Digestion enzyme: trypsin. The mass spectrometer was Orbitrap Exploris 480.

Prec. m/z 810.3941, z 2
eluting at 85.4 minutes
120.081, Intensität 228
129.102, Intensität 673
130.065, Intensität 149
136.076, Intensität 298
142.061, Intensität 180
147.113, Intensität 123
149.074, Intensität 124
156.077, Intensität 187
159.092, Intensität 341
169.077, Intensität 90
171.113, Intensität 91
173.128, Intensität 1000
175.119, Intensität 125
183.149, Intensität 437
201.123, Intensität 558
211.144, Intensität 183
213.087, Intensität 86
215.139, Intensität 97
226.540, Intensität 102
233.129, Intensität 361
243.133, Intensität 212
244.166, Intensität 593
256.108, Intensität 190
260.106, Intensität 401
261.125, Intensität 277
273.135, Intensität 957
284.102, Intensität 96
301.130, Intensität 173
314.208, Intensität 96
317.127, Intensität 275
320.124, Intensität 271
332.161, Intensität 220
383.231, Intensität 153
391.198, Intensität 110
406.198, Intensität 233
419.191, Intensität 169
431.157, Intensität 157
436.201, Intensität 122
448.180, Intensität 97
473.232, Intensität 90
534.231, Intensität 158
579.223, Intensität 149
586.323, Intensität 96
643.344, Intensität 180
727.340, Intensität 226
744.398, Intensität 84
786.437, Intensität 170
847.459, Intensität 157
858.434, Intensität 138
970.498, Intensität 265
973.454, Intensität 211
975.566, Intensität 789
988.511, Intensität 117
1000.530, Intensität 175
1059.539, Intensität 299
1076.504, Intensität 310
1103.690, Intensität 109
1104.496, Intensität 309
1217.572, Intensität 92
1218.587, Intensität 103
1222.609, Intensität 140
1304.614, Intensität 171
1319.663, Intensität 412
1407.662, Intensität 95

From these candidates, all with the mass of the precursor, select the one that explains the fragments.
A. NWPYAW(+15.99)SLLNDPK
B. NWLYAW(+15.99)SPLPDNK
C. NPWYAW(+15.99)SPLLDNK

Option A. The number of matched b and y ions is 10 for A, 5 for B and 5 for C.

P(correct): 0.90
Annotated peaks: 129.102 = y1-H2O | 136.076 = imm(Y) | 147.113 = y1 | 159.092 = imm(W) | 244.166 = y2 | 273.135 = a2 | 284.102 = b2-NH3 | 301.130 = b2 | 314.208 = internal-SLL | 332.161 = internal-PYA | 473.232 = y4 | 586.323 = y5 | 786.437 = y7 | 970.498 = y8-H2O | 988.511 = y8 | 1059.539 = y9 | 1222.609 = y10 | 1319.663 = y11